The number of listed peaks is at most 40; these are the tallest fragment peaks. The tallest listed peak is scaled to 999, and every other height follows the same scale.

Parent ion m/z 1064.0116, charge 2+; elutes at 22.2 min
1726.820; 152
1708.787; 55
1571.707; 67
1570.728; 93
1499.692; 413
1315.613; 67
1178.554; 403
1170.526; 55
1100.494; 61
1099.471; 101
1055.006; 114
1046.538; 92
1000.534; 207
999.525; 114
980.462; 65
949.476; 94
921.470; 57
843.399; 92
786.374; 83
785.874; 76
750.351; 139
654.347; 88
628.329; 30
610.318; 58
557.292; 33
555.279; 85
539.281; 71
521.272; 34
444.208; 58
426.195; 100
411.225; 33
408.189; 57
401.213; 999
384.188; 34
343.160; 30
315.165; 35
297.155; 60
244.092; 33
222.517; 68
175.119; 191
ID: EGGVTLAPSHPTHGAQADPER
Certainty: 99%
PTMs: none
Intensity explained: 75%
Bond coverage: 12 of 20
From protein: Autophagy-related protein 13 (Atg13, Q91YI1)
Residues: 306-326
Organism: Mus musculus
Residues whose order the peaks leave open: E1-G3, P8-S9, P11-T12, A15-D18, P19-E20
Peak assignments:
175.119 y1
244.092 b3
315.165 a4
343.160 b4
384.188 y3-NH3
401.213 y3
426.195 b5-H2O
444.208 b5
539.281 b6-H2O
557.292 b6
610.318 b7-H2O
628.329 b7
750.351 y14++
785.874 y15++
786.374 y7
843.399 y8
949.476 b10
980.462 y9
1055.006 prec-H2O++
1178.554 y11
1315.613 y12
1499.692 y14
1570.728 y15
1708.787 b18-H2O
1726.820 b18

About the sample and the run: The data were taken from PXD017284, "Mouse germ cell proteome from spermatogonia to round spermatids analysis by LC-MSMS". Sampled organism(s): Mus musculus. Sample conditions: material: male germ cells; time: round spermatids; fraction: fraction 1. Cleavage enzyme: trypsin. Data were collected with HCD fragmentation on Q Exactive HF.